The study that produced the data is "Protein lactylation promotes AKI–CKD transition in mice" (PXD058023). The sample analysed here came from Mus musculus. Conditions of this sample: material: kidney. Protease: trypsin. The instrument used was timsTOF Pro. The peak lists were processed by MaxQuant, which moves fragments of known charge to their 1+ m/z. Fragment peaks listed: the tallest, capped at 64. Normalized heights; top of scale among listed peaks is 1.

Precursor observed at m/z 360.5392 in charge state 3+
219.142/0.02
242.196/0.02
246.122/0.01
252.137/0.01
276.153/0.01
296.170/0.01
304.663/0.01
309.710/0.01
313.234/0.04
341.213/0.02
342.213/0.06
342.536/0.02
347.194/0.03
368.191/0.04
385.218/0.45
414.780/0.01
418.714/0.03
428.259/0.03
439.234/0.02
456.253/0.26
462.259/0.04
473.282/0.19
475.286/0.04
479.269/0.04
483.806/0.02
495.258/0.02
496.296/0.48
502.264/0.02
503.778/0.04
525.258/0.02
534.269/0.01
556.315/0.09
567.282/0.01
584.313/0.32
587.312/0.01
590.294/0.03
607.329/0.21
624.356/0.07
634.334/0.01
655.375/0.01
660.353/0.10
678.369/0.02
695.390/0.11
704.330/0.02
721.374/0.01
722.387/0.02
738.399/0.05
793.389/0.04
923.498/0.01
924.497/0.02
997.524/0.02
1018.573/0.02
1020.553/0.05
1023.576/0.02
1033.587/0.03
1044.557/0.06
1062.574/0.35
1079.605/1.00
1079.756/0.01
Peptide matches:
1) RIDAQHK(+56.03)R (0.90)
Mods: propionylation on K7
Formula: C45H78N18O13
Monoisotopic mass: 1078.5996 Da
Error: -3.5 ppm
Source protein: Propionyl-CoA carboxylase beta chain, mitochondrial (Pccb, Q99MN9)
Position in protein: 56-63
Annotated peaks:
242.20  a2
342.21  y2-NH3
368.19  b3-NH3
385.22  b3
428.26  a4
439.23  b4-NH3
456.25  b4
462.26  y7^2+
479.27  y3-NH3
496.30  y3
556.32  a5
567.28  b5-NH3
584.31  b5
607.33  y4-NH3
624.36  y4
678.37  y5-NH3
695.39  y5
721.37  b6
793.39  y6-NH3
923.50  y7
1079.61  precursor